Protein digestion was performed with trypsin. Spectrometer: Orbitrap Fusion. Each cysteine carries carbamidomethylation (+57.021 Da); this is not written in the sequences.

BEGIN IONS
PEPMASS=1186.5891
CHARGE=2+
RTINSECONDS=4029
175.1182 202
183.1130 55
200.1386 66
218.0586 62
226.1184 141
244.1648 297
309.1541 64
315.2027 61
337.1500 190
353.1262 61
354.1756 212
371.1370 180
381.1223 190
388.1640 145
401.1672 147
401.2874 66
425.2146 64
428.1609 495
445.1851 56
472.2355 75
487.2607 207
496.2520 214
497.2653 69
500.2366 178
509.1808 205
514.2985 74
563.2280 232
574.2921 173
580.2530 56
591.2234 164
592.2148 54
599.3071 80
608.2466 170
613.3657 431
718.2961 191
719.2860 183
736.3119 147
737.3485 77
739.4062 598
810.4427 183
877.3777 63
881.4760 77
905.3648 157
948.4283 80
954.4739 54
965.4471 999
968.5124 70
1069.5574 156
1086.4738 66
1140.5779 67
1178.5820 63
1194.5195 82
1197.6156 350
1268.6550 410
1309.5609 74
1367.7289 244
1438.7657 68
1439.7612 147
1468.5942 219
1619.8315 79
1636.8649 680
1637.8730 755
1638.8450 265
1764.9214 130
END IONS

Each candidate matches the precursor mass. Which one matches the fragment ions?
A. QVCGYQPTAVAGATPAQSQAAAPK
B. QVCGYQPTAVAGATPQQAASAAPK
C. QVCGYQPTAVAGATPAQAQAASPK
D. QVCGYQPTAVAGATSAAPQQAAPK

Answer: D

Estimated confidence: almost certain
Labelled peaks:
y2: 244.16
y3: 315.20
y5: 514.30
y7: 739.41
y8: 810.44
y9: 881.48
y10: 968.51
y11: 1069.56
y13: 1197.62
y13(2+): 599.31
y14: 1268.66
y15: 1367.73
y16: 1438.77
y18: 1636.86
y19: 1764.92
b3: 388.16
b4: 445.19
b5: 608.25
b6: 736.31
y5-NH3: 497.27
y18-NH3: 1619.83
b3-NH3: 371.14
b4-NH3: 428.16
b5-NH3: 591.22
b6-H2O: 718.30
b6-NH3: 719.29
a2: 200.14
a5: 580.25
internal-CG: 218.06
internal-QP: 226.12
internal-PQQ: 354.18
internal-CGY: 381.12
internal-APQQ: 425.21
internal-PQQAA: 496.25
internal-CGYQ: 509.18
y18+i: 1637.87